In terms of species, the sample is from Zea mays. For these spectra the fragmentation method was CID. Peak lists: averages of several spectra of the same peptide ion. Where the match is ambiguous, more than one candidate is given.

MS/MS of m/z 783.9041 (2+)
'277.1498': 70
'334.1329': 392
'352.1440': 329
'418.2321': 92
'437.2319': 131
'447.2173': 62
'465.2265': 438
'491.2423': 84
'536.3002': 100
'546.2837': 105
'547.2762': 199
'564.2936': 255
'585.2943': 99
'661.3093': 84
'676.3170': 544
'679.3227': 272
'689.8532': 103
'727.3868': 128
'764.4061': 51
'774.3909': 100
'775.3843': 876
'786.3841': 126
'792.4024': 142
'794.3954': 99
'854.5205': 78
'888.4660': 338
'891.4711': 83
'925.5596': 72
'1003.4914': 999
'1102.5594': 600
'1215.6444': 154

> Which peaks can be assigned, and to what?
418.23	y4+
547.28	y5+ +E
676.32	y6+ +E
775.38	y7+ +V
888.47	y8+ +I
1003.49	y9+ +D
1102.56	y10+ +V
1215.64	y11+ +L
689.85	y12++ +Y
352.14	b3+ +STY
465.23	b4+ +L
564.29	b5+ +V
679.32	b6+ +D
792.40	b7+ +I
891.47	b8+ +V
334.13	b3-H2O+
447.22	b4-H2O+
546.28	b5-H2O+
661.31	b6-H2O+
774.39	b7-H2O+
437.23	a4+
536.30	a5+
764.41	a7+
277.15	internal YL
491.24	internal YLVD

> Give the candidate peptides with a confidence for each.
{"STYLVDIVEESVGR": "almost certain, 99%"}

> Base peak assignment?
The ion y9+ accounts for m/z 1003.4914: the last 9 residues (DIVEESVGR), charge 1+.

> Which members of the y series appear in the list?
y4, y5, y6, y7, y8, y9, y10, y11 and y12.

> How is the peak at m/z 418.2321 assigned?
The peak at m/z 418.2321 belongs to y4+, i.e. the last 4 residues (SVGR), charge 1+.

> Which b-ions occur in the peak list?
b3, b4, b5, b6, b7 and b8.